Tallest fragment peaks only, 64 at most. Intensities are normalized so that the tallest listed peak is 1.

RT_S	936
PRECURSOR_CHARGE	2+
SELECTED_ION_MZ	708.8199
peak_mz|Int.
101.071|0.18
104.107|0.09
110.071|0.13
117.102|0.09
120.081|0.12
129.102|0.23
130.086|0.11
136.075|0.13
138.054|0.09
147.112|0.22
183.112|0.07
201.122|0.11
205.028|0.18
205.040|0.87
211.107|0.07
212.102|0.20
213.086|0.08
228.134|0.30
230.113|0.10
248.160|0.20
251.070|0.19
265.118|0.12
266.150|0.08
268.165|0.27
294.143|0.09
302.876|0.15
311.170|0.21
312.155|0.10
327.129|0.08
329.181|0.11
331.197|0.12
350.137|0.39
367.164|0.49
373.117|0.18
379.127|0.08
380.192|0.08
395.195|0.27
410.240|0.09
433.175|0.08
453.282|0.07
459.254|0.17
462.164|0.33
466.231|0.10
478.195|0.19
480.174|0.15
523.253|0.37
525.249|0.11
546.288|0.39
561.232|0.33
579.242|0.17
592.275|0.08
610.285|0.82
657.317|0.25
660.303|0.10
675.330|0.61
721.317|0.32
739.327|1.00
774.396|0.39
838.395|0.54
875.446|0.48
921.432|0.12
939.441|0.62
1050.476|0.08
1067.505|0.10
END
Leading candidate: VC(triox)VQTVESGAM(ox)TK, 0.90
Modified residues: trioxidation on C2 and oxidation on M11
Mass error: -1.4 ppm
Backbone bonds with an ion: 11 of 12
From protein: Isocitrate dehydrogenase [NADP], mitochondrial (Idh2, P54071)
Residues: 401-413
Residues the ladder does not order: V1-C2
Peaks accounted for: 147.11 -> y(1), 248.16 -> y(2), 395.20 -> y(3), 466.23 -> y(4), 523.25 -> y(5), 610.29 -> y(6), 739.33 -> y(7), 838.40 -> y(8), 939.44 -> y(9), 1067.51 -> y(10), 251.07 -> b(2), 350.14 -> b(3), 478.20 -> b(4), 579.24 -> b(5), 129.10 -> y(1)-H2O, 130.09 -> y(1)-NH3, 331.20 -> y(3)-CH4SO, 459.25 -> y(5)-CH4SO, 546.29 -> y(6)-CH4SO, 592.28 -> y(6)-H2O, 675.33 -> y(7)-CH4SO, 721.32 -> y(7)-H2O, 774.40 -> y(8)-CH4SO, 875.45 -> y(9)-CH4SO, 921.43 -> y(9)-H2O, 1050.48 -> y(10)-NH3, 525.25 -> y(10)-H2O^2, 561.23 -> b(5)-H2O, 660.30 -> b(6)-H2O, 183.11 -> internal TV-H2O, 201.12 -> internal TV, 212.10 -> internal QT-H2O, 228.13 -> internal VQ, 230.11 -> internal QT, 311.17 -> internal VQT-H2O, 329.18 -> internal VQT, 379.13 -> internal C(triox)VQ, 480.17 -> internal C(triox)VQT, 101.07 -> immonium Q

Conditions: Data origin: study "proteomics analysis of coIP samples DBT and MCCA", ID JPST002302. Sample organism: Mus musculus. Recorded for this sample: treatment: anti-MCCA antibody pull-down. Proteolytic enzyme: trypsin. MS/MS on Q Exactive, fragmentation by HCD.